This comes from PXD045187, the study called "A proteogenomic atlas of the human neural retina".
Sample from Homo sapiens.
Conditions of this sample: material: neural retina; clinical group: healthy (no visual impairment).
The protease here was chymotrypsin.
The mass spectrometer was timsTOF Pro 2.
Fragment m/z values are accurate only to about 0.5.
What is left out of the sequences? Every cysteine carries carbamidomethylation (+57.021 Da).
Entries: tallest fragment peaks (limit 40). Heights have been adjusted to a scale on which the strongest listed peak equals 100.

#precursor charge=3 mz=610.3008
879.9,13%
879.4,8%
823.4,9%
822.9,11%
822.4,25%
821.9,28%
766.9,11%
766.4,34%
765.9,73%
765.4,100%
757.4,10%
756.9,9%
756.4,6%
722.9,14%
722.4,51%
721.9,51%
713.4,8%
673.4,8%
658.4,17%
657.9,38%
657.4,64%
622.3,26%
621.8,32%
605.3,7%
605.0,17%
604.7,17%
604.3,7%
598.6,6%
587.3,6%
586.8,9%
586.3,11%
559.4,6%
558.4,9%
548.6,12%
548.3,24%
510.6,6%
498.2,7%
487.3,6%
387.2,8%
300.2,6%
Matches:
1) ADLSEAANRNNDALRQA, 99%
Modifications: none
Chemical formula: C72H121N27O29
Precursor error: -1.0 ppm
Explained intensity: 45%
Measured neutral mass: 1827.881 Da
Specificity: one end was not made by the enzyme
Order not shown by the fragments: N8-N11, L14-A17
Annotation: {"b3": 300.2, "y4": 487.3, "y14³⁺": 510.6, "y15³⁺": 548.3, "y5": 558.4, "y10²⁺": 586.3, "precursor-H2O³⁺": 604.3, "y11²⁺": 621.8, "y12²⁺": 657.4, "y6": 673.4, "y13²⁺": 721.9, "y14-H2O²⁺": 756.4, "y14²⁺": 765.4, "y15²⁺": 821.9, "y16²⁺": 879.4}